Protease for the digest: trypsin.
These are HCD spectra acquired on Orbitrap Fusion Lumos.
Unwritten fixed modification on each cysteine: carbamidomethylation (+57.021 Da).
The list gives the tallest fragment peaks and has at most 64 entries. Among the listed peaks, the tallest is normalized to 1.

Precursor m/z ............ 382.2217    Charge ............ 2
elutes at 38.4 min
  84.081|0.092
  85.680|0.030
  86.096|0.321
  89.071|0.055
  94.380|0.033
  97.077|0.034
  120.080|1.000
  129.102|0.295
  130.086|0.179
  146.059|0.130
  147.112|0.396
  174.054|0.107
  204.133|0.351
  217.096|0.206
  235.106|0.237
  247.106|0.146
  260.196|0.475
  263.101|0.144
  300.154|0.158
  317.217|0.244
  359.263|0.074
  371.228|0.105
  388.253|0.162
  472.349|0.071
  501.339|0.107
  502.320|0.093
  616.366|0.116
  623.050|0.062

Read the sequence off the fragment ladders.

The neutral mass calculated from the precursor m/z 382.2217 and charge 2+ is 762.429 Da.

Here is the y series, read from the C-terminus and starting from water plus a proton (19.018):
y1 147.112: +128.094 = K
y2 204.133: +57.021 = G
y3 317.217: +113.084 = L/I
y4 388.253: +71.036 = A
y5 501.339: +113.086 = L/I
y6 616.366: +115.027 = D
From the end of the y ladder to the whole peptide (MH+): 147.07 = F

Match = FDLALGK, mass (calc.) = 762.428 Da. The ladders do not distinguish L from I.

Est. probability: 99%
Fragment matches: K-NH3 immonium at 84.08 | L/I immonium at 86.10 | F immonium at 120.08 | y1-H2O at 129.10 | y1-NH3 at 130.09 | y1 at 147.11 | y2 at 204.13 | a2 at 235.11 | b2 at 263.10 | int DLA at 300.15 | y3 at 317.22 | y4-NH3 at 371.23 | y4 at 388.25 | y5 at 501.34 | y6 at 616.37